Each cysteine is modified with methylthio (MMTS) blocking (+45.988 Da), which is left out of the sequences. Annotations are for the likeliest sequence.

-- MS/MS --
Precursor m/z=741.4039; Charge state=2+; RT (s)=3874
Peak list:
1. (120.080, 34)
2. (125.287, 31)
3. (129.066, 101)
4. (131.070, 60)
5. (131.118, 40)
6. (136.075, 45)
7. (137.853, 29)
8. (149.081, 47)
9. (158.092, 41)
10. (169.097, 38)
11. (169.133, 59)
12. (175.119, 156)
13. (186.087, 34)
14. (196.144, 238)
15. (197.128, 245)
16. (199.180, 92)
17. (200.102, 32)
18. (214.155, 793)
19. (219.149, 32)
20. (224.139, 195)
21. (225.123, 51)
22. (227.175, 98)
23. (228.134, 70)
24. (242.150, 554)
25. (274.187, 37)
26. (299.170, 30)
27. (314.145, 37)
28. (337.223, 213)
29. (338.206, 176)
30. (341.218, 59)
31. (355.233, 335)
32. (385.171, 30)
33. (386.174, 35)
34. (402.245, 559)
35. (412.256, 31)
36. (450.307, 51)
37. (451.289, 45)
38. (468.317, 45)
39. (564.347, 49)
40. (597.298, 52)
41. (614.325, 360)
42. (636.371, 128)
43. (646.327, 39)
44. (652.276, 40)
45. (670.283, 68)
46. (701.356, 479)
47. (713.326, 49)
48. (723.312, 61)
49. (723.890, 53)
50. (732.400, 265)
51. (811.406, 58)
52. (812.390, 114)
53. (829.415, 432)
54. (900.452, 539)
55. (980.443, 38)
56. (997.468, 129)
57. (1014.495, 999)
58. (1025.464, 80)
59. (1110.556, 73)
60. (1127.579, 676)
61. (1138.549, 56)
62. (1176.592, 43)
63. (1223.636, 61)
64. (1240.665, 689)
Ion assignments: 129.066 int GA, 158.092 y1-NH3, 175.119 y1, 186.087 int NA, 199.180 int IL-CO, 200.102 int AQ, 214.155 a2, 224.139 b2-H2O, 225.123 b2-NH3, 227.175 int IL, 228.134 int LN, 242.150 b2, 274.187 y2, 299.170 int LNA, 314.145 int NAQ, 337.223 b3-H2O, 338.206 b3-NH3, 341.218 int LLN, 355.233 b3, 402.245 y4, 412.256 int LLNA, 450.307 b4-H2O, 451.289 b4-NH3, 468.317 b4, 564.347 b5-H2O, 597.298 y6-NH3, 614.325 y6, 636.371 b6-NH3, 701.356 y7, 732.400 precursor-H2O^2, 811.406 y8-H2O, 812.390 y8-NH3, 829.415 y8, 900.452 y9, 997.468 y10-NH3, 1014.495 y10, 1110.556 y11-NH3, 1127.579 y11, 1223.636 y12-NH3, 1240.665 y12
Candidates:
  QILLNAQSPDGAVR - 0.99
PTMs: none
Elemental formula: C63H108N20O21
Intensity explained: 86%
Backbone bonds with an ion: 10 of 13
Precursor neutral mass: 1480.793 Da
Specificity: one end was not made by the enzyme
Order not shown by the fragments: Q1-I2, P9-D10, G11-A12

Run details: The sample was taken from Marchantia polymorpha. Protein digestion was performed with trypsin. Mass spectrometer Orbitrap Exploris 480, fragmentation HCD.